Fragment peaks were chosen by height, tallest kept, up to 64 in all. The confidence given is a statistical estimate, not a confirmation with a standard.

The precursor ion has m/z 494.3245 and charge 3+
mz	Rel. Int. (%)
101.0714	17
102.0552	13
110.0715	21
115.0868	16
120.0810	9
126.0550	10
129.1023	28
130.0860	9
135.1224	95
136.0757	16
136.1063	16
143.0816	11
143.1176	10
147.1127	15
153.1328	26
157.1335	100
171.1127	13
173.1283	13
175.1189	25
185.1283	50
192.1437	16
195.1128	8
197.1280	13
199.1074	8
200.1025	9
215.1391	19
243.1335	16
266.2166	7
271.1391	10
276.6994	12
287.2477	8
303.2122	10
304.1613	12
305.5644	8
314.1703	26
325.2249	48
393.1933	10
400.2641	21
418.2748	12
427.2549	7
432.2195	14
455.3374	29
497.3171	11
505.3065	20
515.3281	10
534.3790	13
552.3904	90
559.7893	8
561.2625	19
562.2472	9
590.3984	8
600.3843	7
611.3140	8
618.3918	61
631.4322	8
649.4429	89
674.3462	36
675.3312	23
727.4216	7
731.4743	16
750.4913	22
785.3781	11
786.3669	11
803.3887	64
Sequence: GK[Label:13C(6)]LEAIITPPPAK[Label:13C(6)]K[Label:13C(6)]
Match confidence: 0.99
Also possible: n/a
Formula: C50[13C]18H119N17O18; Precursor error: -0.4 ppm; Share of listed intensity explained: 49%; Bonds covered: 9 of 13; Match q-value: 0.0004; From protein: Core histone macro-H2A.1 (Macroh2a1, Q9QZQ8); Position in protein: 122-135; Species: Mus musculus; Observed mass: 1479.952 Da; Residues the ladder does not order: G1-K2, L3-A5, P11-A12
Assignments: y1 +K[Label:13C(6)] 153.1328, y2 +K[Label:13C(6)] 287.2477, y4 +PA 455.3374, y5 +P 552.3904, y5²⁺ 276.6994, y6 +P 649.4429, y6²⁺ 325.2249, y7 +T 750.4913, b2 +GK[Label:13C(6)] 192.1437, b5 +LEA 505.3065, b6 +I 618.3918, b7 +I 731.4743, y1-H2O 135.1224, y1-NH3 136.1063, b2-NH3 175.1189, b6-H2O 600.3843, a6 590.3984, internal-PAK[Label:13C(6)] 303.2122, internal-LEA 314.1703, internal-PPAK[Label:13C(6)] 400.2641, internal-LEAI 427.2549, internal-PPPAK[Label:13C(6)] 497.3171, imm. E 102.0552

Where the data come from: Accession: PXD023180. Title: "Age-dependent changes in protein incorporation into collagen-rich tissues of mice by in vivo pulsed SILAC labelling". Material from Mus musculus was analysed. The sample: treatment: pulsed SILAC heavy lysine diet. The proteins were cleaved with trypsin. Fragmentation mode: HCD.